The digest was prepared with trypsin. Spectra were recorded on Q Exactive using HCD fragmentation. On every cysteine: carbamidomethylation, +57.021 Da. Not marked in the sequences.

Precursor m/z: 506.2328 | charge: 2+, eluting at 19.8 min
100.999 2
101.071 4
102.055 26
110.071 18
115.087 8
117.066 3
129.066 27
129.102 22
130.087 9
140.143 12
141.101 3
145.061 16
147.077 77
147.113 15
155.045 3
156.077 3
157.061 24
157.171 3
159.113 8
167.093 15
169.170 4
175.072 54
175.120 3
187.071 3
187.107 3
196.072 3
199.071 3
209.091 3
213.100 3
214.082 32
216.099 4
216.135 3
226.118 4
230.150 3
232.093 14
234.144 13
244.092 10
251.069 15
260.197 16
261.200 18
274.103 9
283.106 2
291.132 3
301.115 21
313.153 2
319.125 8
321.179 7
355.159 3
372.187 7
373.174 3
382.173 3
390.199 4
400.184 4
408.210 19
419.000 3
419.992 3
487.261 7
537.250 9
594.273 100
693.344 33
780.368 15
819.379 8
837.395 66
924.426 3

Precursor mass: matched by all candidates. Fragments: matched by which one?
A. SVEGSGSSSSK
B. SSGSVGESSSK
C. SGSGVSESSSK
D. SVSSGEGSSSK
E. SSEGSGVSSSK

B, that is, SSGSVGESSSK. The counts of b and y ions that match are 7 for A, 13 for B, 9 for C, 7 for D and 7 for E.

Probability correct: 99%
Fragment assignments:
ion	m/z
y6	594.273
a2	147.077
y9	837.395
b2	175.072
y7	693.344
b3-H2O	214.082
immonium E	102.055
b2-H2O	157.061
y1-H2O	129.102
b4-H2O	301.115
y4	408.210
internal-SG	145.061
y1	147.113
y8	780.368
b3	232.093
y2	234.144
y5	537.250
internal-GES	274.103
y1-NH3	130.087
internal-SV-CO	159.113
b4	319.125
y9-H2O	819.379
y3	321.179
y4-H2O	390.199
b5-H2O	400.184
internal-SVGE	373.174
internal-SG-CO	117.066
a4	291.132
y10	924.426
internal-GE	187.071
y8-NH3++	382.173
y2-H2O	216.135
internal-SV	187.107